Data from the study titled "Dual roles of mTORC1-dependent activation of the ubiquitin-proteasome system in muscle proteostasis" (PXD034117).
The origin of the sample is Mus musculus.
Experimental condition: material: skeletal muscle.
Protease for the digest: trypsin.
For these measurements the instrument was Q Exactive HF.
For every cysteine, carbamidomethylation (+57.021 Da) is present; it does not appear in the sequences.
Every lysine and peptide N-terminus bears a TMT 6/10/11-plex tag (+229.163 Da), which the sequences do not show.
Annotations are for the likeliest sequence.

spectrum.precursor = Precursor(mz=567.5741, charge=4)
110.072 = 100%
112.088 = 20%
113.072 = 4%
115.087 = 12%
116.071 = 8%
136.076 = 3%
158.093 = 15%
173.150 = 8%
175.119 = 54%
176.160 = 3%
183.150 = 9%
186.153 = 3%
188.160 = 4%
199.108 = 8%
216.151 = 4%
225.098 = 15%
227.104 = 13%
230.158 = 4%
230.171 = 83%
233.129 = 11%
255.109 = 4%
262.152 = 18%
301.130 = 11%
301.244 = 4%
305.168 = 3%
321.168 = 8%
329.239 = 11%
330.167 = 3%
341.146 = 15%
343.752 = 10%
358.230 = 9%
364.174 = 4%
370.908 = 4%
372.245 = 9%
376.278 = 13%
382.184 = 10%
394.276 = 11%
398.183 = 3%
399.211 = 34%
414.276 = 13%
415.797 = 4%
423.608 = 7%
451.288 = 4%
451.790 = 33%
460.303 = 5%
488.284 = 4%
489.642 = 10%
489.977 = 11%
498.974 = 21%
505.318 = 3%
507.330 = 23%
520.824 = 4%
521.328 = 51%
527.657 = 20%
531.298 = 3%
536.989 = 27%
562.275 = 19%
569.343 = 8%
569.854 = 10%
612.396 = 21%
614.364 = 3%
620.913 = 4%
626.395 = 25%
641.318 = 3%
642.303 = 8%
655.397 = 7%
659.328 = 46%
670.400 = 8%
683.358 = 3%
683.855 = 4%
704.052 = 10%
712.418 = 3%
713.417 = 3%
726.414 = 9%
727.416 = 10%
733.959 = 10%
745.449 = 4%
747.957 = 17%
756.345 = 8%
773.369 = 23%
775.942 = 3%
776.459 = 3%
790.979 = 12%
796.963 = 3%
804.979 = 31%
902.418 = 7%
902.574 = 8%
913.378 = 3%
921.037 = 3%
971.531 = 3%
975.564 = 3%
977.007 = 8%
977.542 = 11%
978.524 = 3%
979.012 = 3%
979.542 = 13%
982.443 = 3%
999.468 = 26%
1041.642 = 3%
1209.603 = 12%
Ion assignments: 175.119 [y(1)] | 262.152 [y(2)] | 399.211 [y(3)] | 562.275 [y(4)] | 659.328 [y(5)] | 330.167 [y(5)^2] | 773.369 [y(6)] | 902.418 [y(7)] | 999.468 [y(8)] | 1209.603 [y(10)] | 683.358 [y(11)^2] | 329.239 [b(1)] | 343.752 [b(2)^2] | 394.276 [b(3)^2] | 902.574 [b(4)] | 451.790 [b(4)^2] | 423.608 [b(7)^3] | 747.957 [b(9)^2] | 498.974 [b(9)^3] | 804.979 [b(10)^2] | 536.989 [b(10)^3] | 569.343 [b(11)^3] | 158.093 [y(1)-NH3] | 382.184 [y(3)-NH3] | 641.318 [y(5)-H2O] | 642.303 [y(5)-NH3] | 756.345 [y(6)-NH3] | 982.443 [y(8)-NH3] | 1041.642 [b(5)-NH3] | 521.328 [b(5)-NH3^2] | 569.854 [b(6)-NH3^2] | 626.395 [b(7)-NH3^2] | 301.244 [a(1)] | 199.108 [internal-PE-CO] | 225.098 [internal-HS] | 227.104 [internal-PE] | 301.130 [internal-YH] | 341.146 [internal-PEN] | 398.183 [internal-PYH] | 110.072 [imm H] | 112.088 [imm R-NH3] | 136.076 [imm Y] | 230.171 [cleaved tag] | 683.855 [y(11)^2+i]
Proposed peptide: VKTDRPLPENPYHSR
Est. probability: 99%
Other candidates: none
PTMs: only the fixed ones; Elemental formula: C95[13C]8H165N27[15N]2O28; Theoretical neutral mass: 2266.2588 Da; Error: +3.7 ppm; Intensity explained: 68%; Cleavages seen: 13 of 14; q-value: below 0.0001; Protein: NADH dehydrogenase [ubiquinone] 1 alpha subcomplex subunit 8 (Ndufa8, Q9DCJ5); Order not fixed by the main ion series: P6-L7